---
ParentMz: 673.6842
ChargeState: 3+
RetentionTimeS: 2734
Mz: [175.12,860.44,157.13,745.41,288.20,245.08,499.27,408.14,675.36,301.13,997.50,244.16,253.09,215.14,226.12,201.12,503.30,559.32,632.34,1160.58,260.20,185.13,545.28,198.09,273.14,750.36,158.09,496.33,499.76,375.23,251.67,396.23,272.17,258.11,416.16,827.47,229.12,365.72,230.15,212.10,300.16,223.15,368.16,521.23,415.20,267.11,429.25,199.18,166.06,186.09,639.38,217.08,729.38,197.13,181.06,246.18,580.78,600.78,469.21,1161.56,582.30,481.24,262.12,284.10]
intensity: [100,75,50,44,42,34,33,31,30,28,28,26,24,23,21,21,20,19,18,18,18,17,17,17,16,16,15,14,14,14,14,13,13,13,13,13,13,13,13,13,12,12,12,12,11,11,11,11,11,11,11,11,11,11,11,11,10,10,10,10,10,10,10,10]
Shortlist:
1. TKDEYLINSQTTEHIVK, highly likely
Mods: none; Formula: C88H143N23O31; Taxon: Homo sapiens; Order not shown by the fragments: T1-K2, D3-L6, I7-Q10, T11-E13, H14-I15, V16-K17
Assigned peaks: 230.15 (b2) | 246.18 (y2) | 496.33 (y4) | 750.36 (b6) | 827.47 (y7)

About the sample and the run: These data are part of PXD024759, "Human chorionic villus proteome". The sample is from Homo sapiens. Recorded for this sample: material: chorionic villus. The peptides come from proteins digested with trypsin. The measurements were made on Q Exactive.